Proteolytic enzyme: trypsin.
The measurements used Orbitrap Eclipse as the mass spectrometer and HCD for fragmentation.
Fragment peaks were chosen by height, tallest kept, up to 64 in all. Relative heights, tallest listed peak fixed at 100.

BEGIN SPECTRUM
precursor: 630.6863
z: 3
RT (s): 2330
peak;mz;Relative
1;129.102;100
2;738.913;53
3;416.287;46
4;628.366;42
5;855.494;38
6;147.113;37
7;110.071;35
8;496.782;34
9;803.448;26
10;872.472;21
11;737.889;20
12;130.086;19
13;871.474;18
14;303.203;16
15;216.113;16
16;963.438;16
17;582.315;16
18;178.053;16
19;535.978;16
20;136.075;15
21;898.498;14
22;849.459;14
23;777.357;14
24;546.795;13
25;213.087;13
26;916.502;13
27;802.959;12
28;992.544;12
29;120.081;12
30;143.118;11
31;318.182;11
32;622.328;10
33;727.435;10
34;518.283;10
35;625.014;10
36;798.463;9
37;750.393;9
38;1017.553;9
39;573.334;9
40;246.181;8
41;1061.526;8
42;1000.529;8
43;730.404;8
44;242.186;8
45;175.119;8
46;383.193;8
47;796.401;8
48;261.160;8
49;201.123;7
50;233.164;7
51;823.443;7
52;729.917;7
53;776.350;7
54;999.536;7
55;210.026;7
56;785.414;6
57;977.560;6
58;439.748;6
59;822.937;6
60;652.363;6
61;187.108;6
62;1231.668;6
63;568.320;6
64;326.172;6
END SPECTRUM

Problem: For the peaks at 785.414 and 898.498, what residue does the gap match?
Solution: A residue mass of 113.084, that of leucine or isoleucine (L/I), matches the observed gap of 113.084.

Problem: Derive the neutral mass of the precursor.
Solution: 1889.037 Da, found by subtracting 1.00728 from the m/z and multiplying the difference by 3.

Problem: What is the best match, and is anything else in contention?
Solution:
  GDLKGSGLGLHGAVPDIGVK: 0.99

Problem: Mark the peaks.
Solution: immonium H (110.071) | y1-H2O (129.102) | y1-NH3 (130.086) | y1 (147.113) | internal PD (213.087) | internal LK (242.186) | y2 (246.181) | y3 (303.203) | internal PDI (326.172) | internal AVPD (383.193) | y4 (416.287) | y10²⁺ (496.782) | b11²⁺ (518.283) | b12²⁺ (546.795) | y18³⁺ (573.334) | b13²⁺ (582.315) | precursor-NH3³⁺ (625.014) | y6 (628.366) | y7 (727.435) | y16-NH3²⁺ (730.404) | b16²⁺ (737.889) | y16²⁺ (738.913) | b9 (785.414) | y8 (798.463) | y17²⁺ (802.959) | b18²⁺ (822.937) | b18²⁺ 13C (823.443) | y9 (855.494) | b19²⁺ (872.472) | b10 (898.498) | y10 (992.544) | b11-H2O (1017.553)